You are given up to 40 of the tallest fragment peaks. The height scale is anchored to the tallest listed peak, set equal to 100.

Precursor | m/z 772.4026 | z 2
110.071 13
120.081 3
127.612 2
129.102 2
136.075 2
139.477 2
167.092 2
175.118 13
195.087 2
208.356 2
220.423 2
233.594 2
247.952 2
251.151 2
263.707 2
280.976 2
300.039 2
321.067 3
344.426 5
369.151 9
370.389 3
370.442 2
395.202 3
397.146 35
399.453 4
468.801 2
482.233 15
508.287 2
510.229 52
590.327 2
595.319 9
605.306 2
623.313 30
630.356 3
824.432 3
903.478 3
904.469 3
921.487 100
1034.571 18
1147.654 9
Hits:
1. DSGHLIPGHGGILDR: fairly high
PTMs: none
Molecular formula: C66H106N22O21
Theoretical neutral mass: 1542.7903 Da
Mass error: +0.2 ppm
Explained intensity: 88%
Source protein: Phosphatidate cytidylyltransferase (cdsA, P0ABG2)
Measured neutral mass: 1542.791 Da
Residues the ladder does not order: D1-H4, G8-H9, G10-D14
Labelled peaks: 110.071 is immonium H | 167.092 is internal GH-CO | 175.118 is y1 | 195.087 is internal GH | 251.151 is internal HL | 369.151 is a4 | 395.202 is internal SGHL | 397.146 is b4 | 482.233 is a5 | 510.229 is b5 | 595.319 is a6 | 605.306 is b6-H2O | 623.313 is b6 | 630.356 is y6 | 824.432 is y8 | 903.478 is y9-H2O | 904.469 is y9-NH3 | 921.487 is y9 | 1034.571 is y10 | 1147.654 is y11

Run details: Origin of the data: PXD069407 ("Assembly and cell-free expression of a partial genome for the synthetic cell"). Conditions of this sample: material: cell-free expression reaction (PURE system); time: 16 h at 37 °C; extract: tryptic digest. The digesting enzyme was trypsin. MS instrument: Q Exactive.